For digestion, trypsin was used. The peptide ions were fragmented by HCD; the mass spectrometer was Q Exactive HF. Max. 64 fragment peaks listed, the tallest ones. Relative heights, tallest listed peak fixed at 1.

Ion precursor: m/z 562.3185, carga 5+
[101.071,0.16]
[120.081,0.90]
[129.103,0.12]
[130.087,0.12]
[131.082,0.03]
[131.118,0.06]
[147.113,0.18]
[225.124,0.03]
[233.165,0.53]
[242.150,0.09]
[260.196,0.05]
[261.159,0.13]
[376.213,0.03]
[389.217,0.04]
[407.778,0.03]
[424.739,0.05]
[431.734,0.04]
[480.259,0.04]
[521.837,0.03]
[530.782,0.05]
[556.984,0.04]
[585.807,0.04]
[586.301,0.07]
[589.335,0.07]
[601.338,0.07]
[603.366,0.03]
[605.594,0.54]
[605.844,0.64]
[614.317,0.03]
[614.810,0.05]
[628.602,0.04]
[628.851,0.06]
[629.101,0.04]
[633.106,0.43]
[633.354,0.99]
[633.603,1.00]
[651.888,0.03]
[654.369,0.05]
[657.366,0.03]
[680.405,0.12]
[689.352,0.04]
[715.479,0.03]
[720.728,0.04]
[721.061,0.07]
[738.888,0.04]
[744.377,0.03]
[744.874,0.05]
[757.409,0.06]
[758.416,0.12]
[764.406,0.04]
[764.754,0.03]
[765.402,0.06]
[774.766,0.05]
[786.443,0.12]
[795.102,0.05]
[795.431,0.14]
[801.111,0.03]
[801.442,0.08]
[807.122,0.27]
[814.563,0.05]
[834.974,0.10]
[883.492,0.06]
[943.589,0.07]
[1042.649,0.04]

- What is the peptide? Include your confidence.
  1. FLQPGSQRKPPPDGPYVEVVRTVLK	99%

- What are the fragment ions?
  147.113 (y1), 260.196 (y2), 715.479 (y6), 814.563 (y7), 407.778 (y7²⁺), 943.589 (y8), 1042.649 (y9), 521.837 (y9²⁺), 603.366 (y10²⁺), 651.888 (y11²⁺), 680.405 (y12²⁺), 786.443 (y14²⁺), 834.974 (y15²⁺), 556.984 (y15³⁺), 883.492 (y16²⁺), 589.335 (y16³⁺), 774.766 (y21³⁺), 807.122 (y22³⁺), 261.159 (b2), 389.217 (b3), 129.103 (y1-H2O), 130.087 (y1-NH3), 744.377 (b14-H2O²⁺), 744.874 (b14-NH3²⁺), 233.165 (a2), 654.369 (internal PGSQRK), 101.071 (Imm-Q), 120.081 (Imm-F)

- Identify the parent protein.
  Glutathione S-transferase A4 (Gsta4, P24472), residues 197 to 221.